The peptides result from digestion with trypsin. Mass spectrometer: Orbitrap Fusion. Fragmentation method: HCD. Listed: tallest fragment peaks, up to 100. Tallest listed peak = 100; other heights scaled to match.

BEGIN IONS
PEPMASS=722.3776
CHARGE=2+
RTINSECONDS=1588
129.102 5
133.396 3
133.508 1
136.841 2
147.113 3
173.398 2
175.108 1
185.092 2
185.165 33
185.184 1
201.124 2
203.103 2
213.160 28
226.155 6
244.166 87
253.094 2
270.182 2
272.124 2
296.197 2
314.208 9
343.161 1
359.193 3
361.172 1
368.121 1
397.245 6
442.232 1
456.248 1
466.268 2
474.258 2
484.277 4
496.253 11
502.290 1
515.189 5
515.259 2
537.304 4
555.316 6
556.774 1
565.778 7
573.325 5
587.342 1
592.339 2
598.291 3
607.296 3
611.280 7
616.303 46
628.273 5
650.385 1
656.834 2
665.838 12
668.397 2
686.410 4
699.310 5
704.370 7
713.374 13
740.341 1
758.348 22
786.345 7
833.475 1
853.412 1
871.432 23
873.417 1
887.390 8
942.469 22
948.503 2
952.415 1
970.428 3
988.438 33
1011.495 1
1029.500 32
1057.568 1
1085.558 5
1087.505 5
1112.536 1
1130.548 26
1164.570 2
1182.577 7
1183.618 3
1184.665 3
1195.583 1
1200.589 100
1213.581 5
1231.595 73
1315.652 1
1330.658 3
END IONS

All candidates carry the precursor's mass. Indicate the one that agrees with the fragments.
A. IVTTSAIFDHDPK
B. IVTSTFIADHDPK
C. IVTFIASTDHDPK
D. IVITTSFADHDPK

IVTTSAIFDHDPK, listed as A.

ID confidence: 0.99
Explained peaks:
mz,ion
147.113,y1
244.166,y2
359.193,y3
496.253,y4
611.280,y5
758.348,y6
871.432,y7
942.469,y8
1029.500,y9
515.259,y9 2+
1130.548,y10
565.778,y10 2+
1231.595,y11
616.303,y11 2+
1330.658,y12
665.838,y12 2+
213.160,b2
314.208,b3
502.290,b5
573.325,b6
686.410,b7
833.475,b8
948.503,b9
1085.558,b10
1200.589,b11
129.102,y1-H2O
226.155,y2-H2O
740.341,y6-H2O
1011.495,y9-H2O
1112.536,y10-H2O
556.774,y10-H2O 2+
1213.581,y11-H2O
607.296,y11-H2O 2+
656.834,y12-H2O 2+
296.197,b3-H2O
397.245,b4-H2O
484.277,b5-H2O
555.316,b6-H2O
668.397,b7-H2O
1182.577,b11-H2O
185.165,a2
1057.568,a10
713.374,p-H2O 2+
175.108,internal TT-CO
185.092,internal TT-H2O
201.124,internal VT
203.103,internal TT
253.094,internal DH
361.172,internal TTSA
368.121,internal DHD
515.189,internal FDHD